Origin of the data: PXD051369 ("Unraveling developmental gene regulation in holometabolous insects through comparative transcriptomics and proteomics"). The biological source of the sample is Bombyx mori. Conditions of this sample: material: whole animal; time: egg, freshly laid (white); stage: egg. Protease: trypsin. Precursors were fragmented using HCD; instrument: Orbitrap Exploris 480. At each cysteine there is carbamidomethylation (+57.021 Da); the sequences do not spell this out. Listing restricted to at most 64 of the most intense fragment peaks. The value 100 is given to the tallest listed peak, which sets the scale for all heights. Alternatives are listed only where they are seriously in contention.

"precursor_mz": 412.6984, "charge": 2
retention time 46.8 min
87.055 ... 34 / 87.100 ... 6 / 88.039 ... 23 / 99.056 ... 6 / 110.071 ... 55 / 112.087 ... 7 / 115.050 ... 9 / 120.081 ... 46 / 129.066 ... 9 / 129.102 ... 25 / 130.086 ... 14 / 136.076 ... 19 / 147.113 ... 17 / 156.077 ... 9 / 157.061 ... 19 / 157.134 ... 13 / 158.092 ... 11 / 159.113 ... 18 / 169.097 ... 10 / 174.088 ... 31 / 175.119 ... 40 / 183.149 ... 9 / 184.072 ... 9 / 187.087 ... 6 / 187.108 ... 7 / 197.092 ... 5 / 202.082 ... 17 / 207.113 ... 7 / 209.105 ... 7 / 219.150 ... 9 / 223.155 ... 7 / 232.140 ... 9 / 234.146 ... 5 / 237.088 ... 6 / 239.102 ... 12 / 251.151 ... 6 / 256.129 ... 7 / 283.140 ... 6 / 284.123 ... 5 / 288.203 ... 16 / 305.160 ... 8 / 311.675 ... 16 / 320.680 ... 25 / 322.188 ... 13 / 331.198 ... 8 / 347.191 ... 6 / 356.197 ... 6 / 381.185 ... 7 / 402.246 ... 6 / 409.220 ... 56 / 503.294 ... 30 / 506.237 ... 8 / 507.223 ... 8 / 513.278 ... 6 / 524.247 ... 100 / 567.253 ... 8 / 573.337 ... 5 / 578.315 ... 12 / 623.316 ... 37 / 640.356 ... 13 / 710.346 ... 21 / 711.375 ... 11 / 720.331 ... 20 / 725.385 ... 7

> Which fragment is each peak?
175.119 y1 +R
322.188 y2 +F
409.220 y3 +S
524.247 y4 +D
623.316 y5 +V
710.346 y6 +S
202.082 b2 +NS
158.092 y1-NH3
305.160 y2-NH3
506.237 y4-H2O
507.223 y4-NH3
184.072 b2-H2O
283.140 b3-H2O
284.123 b3-NH3
87.055 a1
174.088 a2
159.113 internal SV-CO
169.097 internal SV-H2O
187.108 internal SV
88.039 Imm-D
112.087 Imm-R-NH3
120.081 Imm-F

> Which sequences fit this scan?
NSVDSFR, 0.99

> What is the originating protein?
Low molecular mass lipoprotein 3 (LP3, Q00802), residues 188 to 194; it is shared, with other genes numbering 7.

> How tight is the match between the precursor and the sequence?
The deviation from the calculated m/z of 412.6985 is -0.2 ppm.

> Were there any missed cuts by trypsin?
None were missed.